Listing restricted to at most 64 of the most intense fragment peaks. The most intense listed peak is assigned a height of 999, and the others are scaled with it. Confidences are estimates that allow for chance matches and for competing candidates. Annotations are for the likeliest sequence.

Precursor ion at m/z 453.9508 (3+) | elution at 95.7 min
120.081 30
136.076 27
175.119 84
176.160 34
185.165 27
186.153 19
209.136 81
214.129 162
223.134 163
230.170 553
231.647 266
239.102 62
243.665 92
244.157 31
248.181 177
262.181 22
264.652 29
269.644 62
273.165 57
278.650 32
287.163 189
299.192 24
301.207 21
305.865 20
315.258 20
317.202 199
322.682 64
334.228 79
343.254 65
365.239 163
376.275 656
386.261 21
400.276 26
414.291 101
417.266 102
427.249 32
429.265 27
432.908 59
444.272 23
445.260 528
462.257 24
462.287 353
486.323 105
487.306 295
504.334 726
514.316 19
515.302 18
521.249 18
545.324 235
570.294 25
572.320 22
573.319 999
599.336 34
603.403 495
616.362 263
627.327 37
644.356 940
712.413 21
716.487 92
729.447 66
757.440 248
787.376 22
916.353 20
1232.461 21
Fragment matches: 376.275 y1, 504.334 y2, 603.403 y3, 716.487 y4, 305.865 y6^3, 317.202 b1, 445.260 b2, 573.319 b3, 644.356 b4, 757.440 b5, 486.323 y2-H2O, 487.306 y2-NH3, 244.157 y2-NH3^2, 427.249 b2-H2O, 627.327 b4-NH3, 417.266 a2, 545.324 a3, 616.362 a4, 729.447 a5, 230.170 tag ion
Likeliest peptide: [TMT6plex]-SQQALVQK[TMT6plex] (almost certain, 99%)
Chemical formula: C54[13C]8H108N14[15N]2O17
Mass error: +1.3 ppm
Matched intensity: 70%
Bonds covered: 7 of 7
Protein match: ATP synthase peripheral stalk subunit b, mitochondrial (ATP5PB, P24539)
Observed mass: 1358.831 Da
Order not shown by the fragments: none

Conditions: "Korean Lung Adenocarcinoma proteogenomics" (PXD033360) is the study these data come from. Sampled organism(s): Homo sapiens. Conditions of this sample: material: lung tissue; clinical group: never-smoker lung adenocarcinoma without EGFR or ALK alteration; extract: tryptic peptides, high-pH reversed-phase fraction, global proteome; fraction: 3. The enzyme used for digestion was trypsin. Spectra were recorded on Q Exactive using HCD fragmentation.